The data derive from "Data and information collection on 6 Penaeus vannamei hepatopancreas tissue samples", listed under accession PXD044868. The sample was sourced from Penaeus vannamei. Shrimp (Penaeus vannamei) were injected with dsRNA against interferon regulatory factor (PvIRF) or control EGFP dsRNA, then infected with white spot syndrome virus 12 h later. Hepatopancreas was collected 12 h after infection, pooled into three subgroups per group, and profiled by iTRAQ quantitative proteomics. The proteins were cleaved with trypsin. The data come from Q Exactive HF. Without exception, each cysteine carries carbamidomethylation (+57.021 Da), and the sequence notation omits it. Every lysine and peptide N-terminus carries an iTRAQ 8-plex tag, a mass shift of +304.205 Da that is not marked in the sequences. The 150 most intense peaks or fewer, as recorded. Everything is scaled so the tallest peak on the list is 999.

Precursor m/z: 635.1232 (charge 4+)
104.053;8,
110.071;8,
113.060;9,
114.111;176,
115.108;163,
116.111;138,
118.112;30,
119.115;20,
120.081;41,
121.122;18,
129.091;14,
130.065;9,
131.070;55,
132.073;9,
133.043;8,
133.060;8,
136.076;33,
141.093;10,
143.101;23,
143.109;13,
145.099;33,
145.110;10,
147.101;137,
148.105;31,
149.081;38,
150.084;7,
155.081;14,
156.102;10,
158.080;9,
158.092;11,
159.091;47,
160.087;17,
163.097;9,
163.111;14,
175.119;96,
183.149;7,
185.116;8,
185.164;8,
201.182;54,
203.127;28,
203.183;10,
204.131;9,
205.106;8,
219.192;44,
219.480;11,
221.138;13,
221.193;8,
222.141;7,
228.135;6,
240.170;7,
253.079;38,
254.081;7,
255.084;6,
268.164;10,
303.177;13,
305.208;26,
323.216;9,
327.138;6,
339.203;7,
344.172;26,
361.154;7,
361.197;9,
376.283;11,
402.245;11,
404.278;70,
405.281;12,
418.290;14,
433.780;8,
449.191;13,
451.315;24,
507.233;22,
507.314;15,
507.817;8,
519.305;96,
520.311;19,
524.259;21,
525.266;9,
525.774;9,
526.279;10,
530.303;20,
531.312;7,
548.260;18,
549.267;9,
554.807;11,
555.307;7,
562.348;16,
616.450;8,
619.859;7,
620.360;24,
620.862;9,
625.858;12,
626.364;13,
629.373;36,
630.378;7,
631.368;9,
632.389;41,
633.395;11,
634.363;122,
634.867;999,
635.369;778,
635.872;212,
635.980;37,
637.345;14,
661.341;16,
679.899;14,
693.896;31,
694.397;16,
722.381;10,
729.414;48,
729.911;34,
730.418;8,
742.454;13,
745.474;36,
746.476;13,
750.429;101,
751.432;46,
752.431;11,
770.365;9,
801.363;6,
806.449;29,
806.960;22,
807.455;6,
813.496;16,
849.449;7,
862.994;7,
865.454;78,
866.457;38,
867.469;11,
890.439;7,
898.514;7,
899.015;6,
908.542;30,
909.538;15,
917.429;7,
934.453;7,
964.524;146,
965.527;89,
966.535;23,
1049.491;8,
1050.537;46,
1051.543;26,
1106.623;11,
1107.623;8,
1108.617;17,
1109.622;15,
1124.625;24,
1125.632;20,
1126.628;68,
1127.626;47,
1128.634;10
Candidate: KEFPEFAPGLAIVQVGAR, 99%
Chemical formula: C104[13C]14H189N29[15N]2O30; Residues the ladder does not order: K1-E2, P4-E5, P8-G9, G16-A17
Assignments: 114.111 (reporter ion), 115.108 (reporter ion), 116.111 (reporter ion), 118.112 (reporter ion), 119.115 (reporter ion), 121.122 (reporter ion), 158.092 (y1-17), 175.119 (y1), 303.177 (y3), 402.245 (y4), 433.780 (b2^2), 507.314 (b3^2), 507.817 (b3^2+i), 530.303 (y5), 620.360 (b5^2), 620.862 (b5^2+i), 629.373 (y6), 630.378 (y6+i), 693.896 (b6^2), 694.397 (b6^2+i), 729.414 (b7^2), 729.911 (b7^2+i), 730.418 (b7^2+2i), 742.454 (y7), 806.449 (b9^2), 813.496 (y8), 862.994 (b10^2), 898.514 (b11^2), 899.015 (b11^2+i)